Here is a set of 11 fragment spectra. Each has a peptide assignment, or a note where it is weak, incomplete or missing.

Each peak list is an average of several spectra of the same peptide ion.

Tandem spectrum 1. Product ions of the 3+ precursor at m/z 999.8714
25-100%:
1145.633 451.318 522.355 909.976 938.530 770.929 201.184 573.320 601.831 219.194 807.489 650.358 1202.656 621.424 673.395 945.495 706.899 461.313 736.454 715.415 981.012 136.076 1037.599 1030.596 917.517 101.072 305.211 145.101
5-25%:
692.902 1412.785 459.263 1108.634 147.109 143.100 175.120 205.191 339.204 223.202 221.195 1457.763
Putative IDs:
1. (itraq8)-RPDLMIDGPLQYDAAVMADVAK(itraq8) | 99%
Modified residues: an iTRAQ 8-plex tag on the N-terminus and an iTRAQ 8-plex tag on K22
Matched intensity: 81%
Bonds covered: 18 of 21
Fragment annotation:
101.07,Q immonium
136.08,Y immonium
305.21,intact tag
339.20,internal PLQ
451.32,y1
459.26,b5++
461.31,b1
522.36,y2
573.32,b7++
601.83,b8++
621.42,y3
650.36,b9++
673.40,b3
706.90,b10++
736.45,y4
770.93,b11++
807.49,y5
909.98,b13++
917.52,b5
938.53,y6
945.50,b14++
981.01,b15++
1030.60,b6
1037.60,y7
1108.63,y8
1145.63,b7
1202.66,b8
1412.79,b10
1457.76,y11

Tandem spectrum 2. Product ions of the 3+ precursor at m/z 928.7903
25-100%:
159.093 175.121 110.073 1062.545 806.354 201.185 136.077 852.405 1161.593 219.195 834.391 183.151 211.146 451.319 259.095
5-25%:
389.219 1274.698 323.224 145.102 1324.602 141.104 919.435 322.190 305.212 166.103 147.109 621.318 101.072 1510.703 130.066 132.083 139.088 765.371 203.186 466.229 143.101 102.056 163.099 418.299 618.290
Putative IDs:
1. (itraq8)-SNN(deam)GSSPLVLWYNQLGMNDVDR | 85%
2. (itraq8)-SN(deam)NGSSPLVLWYNQLGMNDVDR | 10%
Positional isomers that this scan does not fully resolve.
Modified residues: an iTRAQ 8-plex tag on the N-terminus and deamidation on N3
Matched intensity: 57%
Bonds covered: 11 of 21
Fragment annotation, assuming the first:
101.07,Q immonium
136.08,Y immonium
159.09,W immonium
175.12,y1
183.15,internal PL-CO
211.15,internal PL
305.21,intact tag
389.22,y3
618.29,y5
621.32,b3
765.37,b5
806.35,y7
834.39,b6-H2O
852.41,b6
919.44,y8
1062.55,b8
1274.70,b10
1324.60,y11
1510.70,y12

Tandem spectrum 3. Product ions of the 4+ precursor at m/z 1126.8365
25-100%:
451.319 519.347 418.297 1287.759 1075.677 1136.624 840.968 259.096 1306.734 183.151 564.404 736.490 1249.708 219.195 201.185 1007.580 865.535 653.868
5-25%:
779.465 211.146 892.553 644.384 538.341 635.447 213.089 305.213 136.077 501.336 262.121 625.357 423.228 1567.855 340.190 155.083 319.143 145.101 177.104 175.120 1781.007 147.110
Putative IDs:
1. (itraq8)-LTPYLDELGFNLVGYGC(cam)TTC(cam)IGNSGPLPDPIETAIK(itraq8) | 90%
Modified residues: an iTRAQ 8-plex tag on the N-terminus, carbamidomethylation on C17, carbamidomethylation on C20 and an iTRAQ 8-plex tag on K36
Matched intensity: 80%
Bonds covered: 16 of 35
Fragment annotation:
136.08,Y immonium
155.08,internal GP
183.15,internal PL-CO
211.15,internal PL
213.09,internal PD
262.12,internal FN
305.21,intact tag
319.14,internal GFN
340.19,internal PIE
418.30,b1
423.23,internal PLPD
451.32,y1
501.34,b2-H2O
519.35,b2
538.34,y7++
564.40,y2
625.36,internal PIETAI
635.45,y3
644.38,y9++
736.49,y4
779.47,b4
865.54,y5
892.55,b5
1007.58,b6
1075.68,y7
1136.62,b7
1249.71,b8
1287.76,y9
1306.73,b9
1567.86,b11

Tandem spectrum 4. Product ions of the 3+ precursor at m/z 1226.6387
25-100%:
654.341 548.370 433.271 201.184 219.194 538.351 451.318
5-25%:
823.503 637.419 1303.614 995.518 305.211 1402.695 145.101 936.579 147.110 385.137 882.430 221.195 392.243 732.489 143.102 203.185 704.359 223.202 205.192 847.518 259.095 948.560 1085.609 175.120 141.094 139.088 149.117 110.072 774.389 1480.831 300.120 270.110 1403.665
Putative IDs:
1. (itraq8)-SFDPMISETLVEVMNAEGPQLHTN(deam)AIPK(itraq8) | 90%
Modified residues: an iTRAQ 8-plex tag on the N-terminus, deamidation on N24 and an iTRAQ 8-plex tag on K28
Matched intensity: 42%
Bonds covered: 11 of 27
Fragment annotation:
110.07,H immonium
305.21,intact tag
392.24,b1
451.32,y1
548.37,y2
654.34,b3
732.49,y4
847.52,y5
882.43,b5
948.56,y6
995.52,b6
1085.61,y7
1480.83,y11

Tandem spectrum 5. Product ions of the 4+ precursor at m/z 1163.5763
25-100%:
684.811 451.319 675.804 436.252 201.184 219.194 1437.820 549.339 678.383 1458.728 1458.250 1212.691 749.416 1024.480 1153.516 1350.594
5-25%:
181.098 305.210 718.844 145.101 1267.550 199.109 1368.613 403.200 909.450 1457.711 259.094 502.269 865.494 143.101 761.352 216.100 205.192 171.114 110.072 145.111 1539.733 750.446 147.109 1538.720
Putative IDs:
1. (itraq8)-MIEAC(cam)DENTIGVVPTFGVTYTGN(deam)YEFPQPLHDALDK(itraq8) | 90%
Modified residues: an iTRAQ 8-plex tag on the N-terminus, carbamidomethylation on C5, deamidation on N23 and an iTRAQ 8-plex tag on K36
Matched intensity: 59%
Bonds covered: 15 of 35
Fragment annotation:
110.07,H immonium
171.11,internal IG
181.10,internal PT-H2O
199.11,internal PT
216.10,internal NT
305.21,intact tag
403.20,internal PTFG
436.25,b1
451.32,y1
502.27,internal PTFGV
549.34,b2
678.38,b3
749.42,b4
865.49,y5
909.45,b5
1024.48,b6
1153.52,b7
1212.69,y8
1267.55,b8
1350.59,b9-H2O
1368.61,b9
1437.82,y10
1458.25,y23++
1538.72,b11
1539.73,b11 13C

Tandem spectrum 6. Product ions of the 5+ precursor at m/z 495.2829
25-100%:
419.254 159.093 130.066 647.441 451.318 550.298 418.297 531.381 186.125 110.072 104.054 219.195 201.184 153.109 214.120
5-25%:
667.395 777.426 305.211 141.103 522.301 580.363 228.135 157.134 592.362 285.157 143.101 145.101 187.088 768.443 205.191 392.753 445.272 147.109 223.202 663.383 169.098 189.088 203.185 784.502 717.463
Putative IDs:
1. (itraq8)-NMINVALNN(deam)GTLQHPVK(itraq8) | 80%
2. (itraq8)-NMINVALN(deam)NGTLQHPVK(itraq8) | 20%
Positional isomers that this scan does not fully resolve.
Fragment annotation, assuming the first:
104.05,M immonium
110.07,H immonium
285.16,internal NVA
305.21,intact tag
392.75,y4++
419.25,b1
451.32,y1
522.30,a2
550.30,b2
592.36,y8++
647.44,y3
663.38,b3
777.43,b4
784.50,y4

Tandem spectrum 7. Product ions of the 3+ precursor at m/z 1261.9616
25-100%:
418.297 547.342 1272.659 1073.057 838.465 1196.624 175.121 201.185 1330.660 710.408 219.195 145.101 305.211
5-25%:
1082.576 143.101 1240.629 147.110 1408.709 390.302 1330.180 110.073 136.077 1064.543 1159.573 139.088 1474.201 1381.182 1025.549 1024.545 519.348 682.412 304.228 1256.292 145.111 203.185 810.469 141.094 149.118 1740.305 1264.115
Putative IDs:
1. (itraq8)-LEYQWTN(deam)NIGDAHTIGTRPDNGMLSLGVSYR | 90%
Modified residues: an iTRAQ 8-plex tag on the N-terminus and deamidation on N7
Matched intensity: 74%
Bonds covered: 13 of 30
Fragment annotation:
110.07,H immonium
136.08,Y immonium
175.12,y1
305.21,intact tag
390.30,a1
418.30,b1
519.35,a2
547.34,b2
682.41,a3
710.41,b3
810.47,a4
838.47,b4
1024.55,b5
1025.55,y9
1064.54,y10-H2O
1073.06,y20++
1082.58,y10
1196.62,y11
1240.63,b7
1256.29,precursor-NH3+++
1264.12,y24-NH3++
1272.66,y24++
1330.18,y25++
1330.66,y25++ 13C
1408.71,y13

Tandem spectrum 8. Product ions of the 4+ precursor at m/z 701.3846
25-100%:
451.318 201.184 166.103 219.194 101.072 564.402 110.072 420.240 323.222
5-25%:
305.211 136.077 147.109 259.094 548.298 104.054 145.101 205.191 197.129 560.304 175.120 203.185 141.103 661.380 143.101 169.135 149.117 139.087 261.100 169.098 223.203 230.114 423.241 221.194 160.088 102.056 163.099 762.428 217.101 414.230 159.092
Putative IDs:
1. (itraq8)-N(deam)QLTTQQLIN(deam)GVAGTDFMLK(itraq8) | 90%
Modified residues: an iTRAQ 8-plex tag on the N-terminus, deamidation on N1, deamidation on N10 and an iTRAQ 8-plex tag on K20
Matched intensity: 33%
Bonds covered: 6 of 19
Fragment annotation:
101.07,Q immonium
104.05,M immonium
230.11,internal AGT
305.21,intact tag
420.24,b1
451.32,y1
548.30,b2
564.40,y2
661.38,b3
762.43,b4

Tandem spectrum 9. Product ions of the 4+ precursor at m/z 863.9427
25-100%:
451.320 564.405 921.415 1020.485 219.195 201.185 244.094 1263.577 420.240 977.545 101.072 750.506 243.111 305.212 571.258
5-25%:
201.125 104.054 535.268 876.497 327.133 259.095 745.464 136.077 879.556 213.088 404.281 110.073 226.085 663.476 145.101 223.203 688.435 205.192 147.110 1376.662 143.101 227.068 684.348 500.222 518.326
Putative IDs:
1. (itraq8)-N(deam)DVDDGVQDIQNDVNQLADSLESVLK(itraq8) | 90%
Modified residues: an iTRAQ 8-plex tag on the N-terminus, deamidation on N1 and an iTRAQ 8-plex tag on K26
Matched intensity: 57%
Bonds covered: 11 of 25
Fragment annotation:
101.07,Q immonium
201.13,internal SL
243.11,internal QN
244.09,internal QD
305.21,intact tag
420.24,b1
451.32,y1
535.27,b2
564.41,y2
663.48,y3
750.51,y4
879.56,y5
921.42,b6
1020.49,b7
1263.58,b9
1376.66,b10

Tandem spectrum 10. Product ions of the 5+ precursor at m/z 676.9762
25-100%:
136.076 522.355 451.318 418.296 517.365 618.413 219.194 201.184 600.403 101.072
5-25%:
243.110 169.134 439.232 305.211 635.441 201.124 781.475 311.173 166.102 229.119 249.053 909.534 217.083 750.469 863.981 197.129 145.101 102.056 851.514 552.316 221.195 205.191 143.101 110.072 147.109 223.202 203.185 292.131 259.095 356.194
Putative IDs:
1. (itraq8)-LVTYQTDANGQPVNQILVEAATDIAK(itraq8) | 90%
Modified residues: an iTRAQ 8-plex tag on the N-terminus and an iTRAQ 8-plex tag on K26
Matched intensity: 77%
Bonds covered: 10 of 25
Fragment annotation:
101.07,Q immonium
102.06,E immonium
136.08,Y immonium
169.13,internal PV-CO
197.13,internal PV
201.12,internal VT
217.08,internal TD
229.12,internal VE
243.11,internal NQ
292.13,internal YQ
305.21,intact tag
311.17,internal PVN
356.19,internal NQI
418.30,b1
439.23,internal QPVN
451.32,y1
517.37,b2
522.36,y2
552.32,internal PVNQI
600.40,b3-H2O
618.41,b3
635.44,y3
750.47,y4
781.48,b4
851.51,y5
909.53,b5

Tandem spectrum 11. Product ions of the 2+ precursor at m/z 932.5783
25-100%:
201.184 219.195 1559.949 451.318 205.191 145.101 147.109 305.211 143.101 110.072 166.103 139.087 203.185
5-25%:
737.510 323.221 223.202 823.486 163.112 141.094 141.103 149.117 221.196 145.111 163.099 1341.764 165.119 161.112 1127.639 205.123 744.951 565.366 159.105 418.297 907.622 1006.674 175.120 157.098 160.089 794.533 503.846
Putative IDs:
1. (itraq8)-K(itraq8)GIVMFEK(itraq8) | 90%
Modified residues: an iTRAQ 8-plex tag on the N-terminus, an iTRAQ 8-plex tag on K1 and an iTRAQ 8-plex tag on K8
Matched intensity: 16%
Bonds covered: 5 of 7
Fragment annotation:
305.21,intact tag
451.32,y1
503.85,b4++
737.51,b1
794.53,b2
907.62,b3
1006.67,b4
1127.64,y7

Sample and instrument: Taxon: Escherichia coli. The method of fragmentation was HCD.